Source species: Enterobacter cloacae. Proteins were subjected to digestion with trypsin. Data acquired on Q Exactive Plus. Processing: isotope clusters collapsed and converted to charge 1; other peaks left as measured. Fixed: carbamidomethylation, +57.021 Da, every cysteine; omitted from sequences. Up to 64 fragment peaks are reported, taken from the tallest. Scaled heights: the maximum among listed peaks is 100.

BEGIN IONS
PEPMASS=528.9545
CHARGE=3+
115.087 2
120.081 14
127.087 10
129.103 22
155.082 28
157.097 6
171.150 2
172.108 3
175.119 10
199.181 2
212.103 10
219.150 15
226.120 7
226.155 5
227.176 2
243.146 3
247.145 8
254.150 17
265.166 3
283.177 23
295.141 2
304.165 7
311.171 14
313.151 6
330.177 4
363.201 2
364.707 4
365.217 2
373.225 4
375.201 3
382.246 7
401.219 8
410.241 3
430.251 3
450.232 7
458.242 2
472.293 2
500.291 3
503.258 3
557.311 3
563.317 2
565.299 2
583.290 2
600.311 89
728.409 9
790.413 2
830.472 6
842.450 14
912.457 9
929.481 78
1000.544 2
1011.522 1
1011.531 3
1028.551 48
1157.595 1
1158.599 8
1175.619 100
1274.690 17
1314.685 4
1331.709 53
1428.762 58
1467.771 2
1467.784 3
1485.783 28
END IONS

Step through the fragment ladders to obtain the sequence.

Neutral mass 1583.842 Da (precursor m/z 528.9545, 3+).

The y ladder begins at 19.018 (water plus a proton) and is read from the C-terminus:
y1 175.119: +156.101 = R
y2 304.165: +129.046 = E
y3 375.201: +71.036 = A
y4 503.258: +128.057 = Q
y5 600.311: +97.053 = P
y6 728.409: +128.098 = K
y7 842.450: +114.041 = N
y8 929.481: +87.031 = S
y9 1028.551: +99.070 = V
y10 1175.619: +147.068 = F
y11 1274.690: +99.071 = V
y12 1331.709: +57.019 = G
y13 1428.762: +97.053 = P
y14 1485.783: +57.021 = G
What remains between the final y ion and the whole peptide (MH+)? 99.07 = V

For the b series, read from the N-terminus and start from a proton (1.007):
b(n) 157.097: +156.090 = perhaps R, or G + V (order unknown)
b(n) 254.150: +97.053 = P
b(n) 311.171: +57.021 = G
b(n) 410.241: +99.070 = V
b(n) 557.311: +147.070 = F

The sequence assigned to this spectrum is VGPGVFVSNKPQAER, and its computed mass is 1583.842 Da.

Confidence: 99%
Fragment ions:
175.119 → y1
304.165 → y2
375.201 → y3
503.258 → y4
600.311 → y5
728.409 → y6
364.707 → y6^2+
842.450 → y7
929.481 → y8
1028.551 → y9
1175.619 → y10
1274.690 → y11
1331.709 → y12
1428.762 → y13
1485.783 → y14
157.097 → b2
254.150 → b3
311.171 → b4
410.241 → b5
557.311 → b6
583.290 → y5-NH3
912.457 → y8-NH3
1011.522 → y9-NH3
1158.599 → y10-NH3
1314.685 → y12-NH3
1467.771 → y14-H2O
129.103 → a2
226.155 → a3
283.177 → a4
382.246 → a5
127.087 → int(GP-CO)
155.082 → int(GP)
212.103 → int(GPG)
219.150 → int(VF-CO)
226.120 → int(PQ)
243.146 → int(NK)
247.145 → int(VF)
330.177 → int(SNK)
401.219 → int(PGVF)
500.291 → int(PGVFV)
120.081 → immonium F